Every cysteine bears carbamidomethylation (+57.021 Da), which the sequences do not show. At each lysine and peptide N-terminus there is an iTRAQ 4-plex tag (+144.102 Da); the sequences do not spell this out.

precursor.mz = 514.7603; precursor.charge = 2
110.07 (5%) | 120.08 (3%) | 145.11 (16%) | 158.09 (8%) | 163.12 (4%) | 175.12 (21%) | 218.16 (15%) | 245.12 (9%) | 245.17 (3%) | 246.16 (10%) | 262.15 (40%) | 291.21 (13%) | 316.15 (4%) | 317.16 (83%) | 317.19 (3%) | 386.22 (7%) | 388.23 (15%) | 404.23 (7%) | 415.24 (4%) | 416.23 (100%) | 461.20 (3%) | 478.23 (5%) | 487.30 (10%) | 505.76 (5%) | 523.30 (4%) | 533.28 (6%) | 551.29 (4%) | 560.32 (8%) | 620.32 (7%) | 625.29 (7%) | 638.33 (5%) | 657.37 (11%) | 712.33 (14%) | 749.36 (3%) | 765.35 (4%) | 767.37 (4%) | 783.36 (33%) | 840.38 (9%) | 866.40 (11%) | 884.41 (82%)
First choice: TASFSESR
Confidence in the match: 99%
Also possible: -
Modified residues: only the fixed ones; Chemical formula: C40[13C]3H69N12[15N]O16; Calculated mass: 1027.5056 Da; Mass error: +0.4 ppm; Intensity explained: 40%; Bond coverage: 7 of 7; From protein: ATP-citrate synthase (Acly, Q91V92); Position in protein: 453-460; Observed mass: 1027.506 Da; Residues whose order the peaks leave open: none
Fragment matches: 262.15 [y2] | 783.36 [y7] | 175.12 [y1] | 145.11 [cleaved tag] | 218.16 [a1] | 712.33 [y6] | 246.16 [b1] | 245.12 [y2-NH3] | 158.09 [y1-NH3] | 404.23 [b3] | 386.22 [b3-H2O] | 620.32 [b5-H2O] | 625.29 [y5] | 533.28 [b4-H2O] | 478.23 [y4] | 638.33 [b5] | 505.76 [precursor-H2O^2+] | 551.29 [b4] | 767.37 [b6] | 523.30 [a4] | 765.35 [y7-H2O] | 317.19 [b2] | 120.08 [imm. F] | 461.20 [y4-NH3] | 749.36 [b6-H2O]

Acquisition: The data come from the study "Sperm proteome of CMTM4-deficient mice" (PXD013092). This one is from Mus musculus. Proteins were subjected to digestion with trypsin. These spectra were measured on Q Exactive.